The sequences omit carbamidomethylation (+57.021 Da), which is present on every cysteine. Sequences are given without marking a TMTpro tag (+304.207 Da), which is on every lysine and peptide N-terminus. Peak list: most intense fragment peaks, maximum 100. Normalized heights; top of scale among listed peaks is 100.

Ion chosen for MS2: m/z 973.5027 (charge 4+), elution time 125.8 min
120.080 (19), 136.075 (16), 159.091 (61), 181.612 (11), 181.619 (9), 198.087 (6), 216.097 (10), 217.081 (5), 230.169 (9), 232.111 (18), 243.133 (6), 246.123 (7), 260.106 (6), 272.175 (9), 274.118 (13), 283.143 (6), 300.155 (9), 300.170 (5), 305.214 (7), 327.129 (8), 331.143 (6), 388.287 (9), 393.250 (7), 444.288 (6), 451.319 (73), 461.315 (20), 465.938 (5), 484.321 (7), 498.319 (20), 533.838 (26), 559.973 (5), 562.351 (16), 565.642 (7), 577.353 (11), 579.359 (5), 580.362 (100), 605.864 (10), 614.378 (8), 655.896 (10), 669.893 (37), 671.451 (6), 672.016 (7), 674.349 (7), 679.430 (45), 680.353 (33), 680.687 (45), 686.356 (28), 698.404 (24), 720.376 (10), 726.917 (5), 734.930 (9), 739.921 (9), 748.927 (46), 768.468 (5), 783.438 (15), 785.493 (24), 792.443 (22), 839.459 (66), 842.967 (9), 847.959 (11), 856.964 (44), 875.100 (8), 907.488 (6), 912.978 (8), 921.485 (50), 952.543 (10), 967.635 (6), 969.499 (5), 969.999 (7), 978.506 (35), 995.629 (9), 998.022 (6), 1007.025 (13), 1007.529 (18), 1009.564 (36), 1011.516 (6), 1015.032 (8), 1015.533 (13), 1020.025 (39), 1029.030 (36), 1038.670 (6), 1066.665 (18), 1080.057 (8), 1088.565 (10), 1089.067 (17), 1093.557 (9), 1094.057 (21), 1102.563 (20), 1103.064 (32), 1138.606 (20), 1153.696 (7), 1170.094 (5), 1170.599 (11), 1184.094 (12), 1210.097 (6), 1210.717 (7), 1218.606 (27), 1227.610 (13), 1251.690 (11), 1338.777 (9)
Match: RPLNPLASGQGTSEENTFYSWLEGLCVEK, probability 0.99
Modified residues: only the fixed ones
Monoisotopic mass: 3889.9806 Da
Precursor error: +0.3 ppm
Matched intensity: 77%
Bonds covered: 26 of 28
Protein match: ERO1-like protein alpha (ERO1A, Q96HE7)
Location: 216-244
Assigned peaks: 580.362: y2; 451.319: y1; 839.459: y4; 159.091: imm(W); 921.485: b15++; 748.927: b12++; 679.430: y3; 856.964: b14++; 1020.025: b17-H2O++; 669.893: b10++; 1029.030: b17++; 1009.564: y6; 978.506: b16++; 1103.064: b18++ 13C; 1218.606: b20-H2O++; 533.838: b7++; 785.493: b4; 698.404: b11++; 792.443: b13++; 1094.057: b18-NH3++; 461.315: b1; 498.319: b6++; 1102.563: b18++; 1138.606: y7; 120.080: imm(F); 232.111: internal-CV-CO; 1066.665: b7; 136.075: imm(Y); 562.351: y2-H2O; 783.438: b13-H2O++; 1227.610: b20++; 274.118: internal-SW; 1184.094: b19++; 1251.690: y8; 847.959: b14-H2O++; 577.353: b8++; 216.097: internal-NT; 952.543: y5; 605.864: b9++; 300.155: internal-LEG; 272.175: internal-WL-CO; 1338.777: b10; 1093.557: b18-H2O++; 995.629: b6; 739.921: b12-H2O++; 912.978: b15-NH3++; 246.123: internal-SW-CO; 393.250: b4++; 969.999: b16-NH3++; 305.214: cleaved tag; 1153.696: b8; 1210.717: b9; 243.133: internal-LE; 967.635: a6; 331.143: internal-GLC; 260.106: internal-CV; 671.451: b3; 1038.670: a7; 198.087: internal-NT-H2O; 969.499: b16-H2O++; 768.468: b4-NH3; 300.170: internal-WL; 217.081: internal-SE

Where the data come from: Sample origin: Homo sapiens. Experimental condition: strain: RPE1; material: cells; tmt mix: wild type and Cdh1 mutant, barasertib and untreated. The proteins were cleaved with trypsin. Acquisition: HCD on Orbitrap Eclipse.